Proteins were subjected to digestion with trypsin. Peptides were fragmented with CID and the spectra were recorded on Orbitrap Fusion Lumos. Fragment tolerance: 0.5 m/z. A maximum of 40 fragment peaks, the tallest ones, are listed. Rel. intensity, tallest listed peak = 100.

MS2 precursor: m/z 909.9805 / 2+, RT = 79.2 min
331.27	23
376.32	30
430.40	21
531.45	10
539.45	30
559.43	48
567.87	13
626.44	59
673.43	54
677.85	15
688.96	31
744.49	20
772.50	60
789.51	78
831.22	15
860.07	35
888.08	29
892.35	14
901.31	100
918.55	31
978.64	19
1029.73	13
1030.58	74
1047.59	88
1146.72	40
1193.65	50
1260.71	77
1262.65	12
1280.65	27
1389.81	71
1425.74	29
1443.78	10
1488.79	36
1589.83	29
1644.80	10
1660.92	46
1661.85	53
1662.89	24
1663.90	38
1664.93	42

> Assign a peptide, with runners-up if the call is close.
[+229.1629]-TVENVEEYSYK[+229.1629]
Conf.: 0.99

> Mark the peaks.
376.32 is y1 | 539.45 is y2 | 626.44 is y3 | 789.51 is y4 | 918.55 is y5 | 1047.59 is y6 | 1146.72 is y7 | 1260.71 is y8 | 1389.81 is y9 | 1488.79 is y10 | 331.27 is b1 | 430.40 is b2 | 559.43 is b3 | 673.43 is b4 | 772.50 is b5 | 1030.58 is b7 | 1193.65 is b8 | 1280.65 is b9 | 1443.78 is b10 | 1262.65 is b9-H2O | 1425.74 is b10-H2O | 531.45 is a3 | 744.49 is a5 | 901.31 is p-H2O++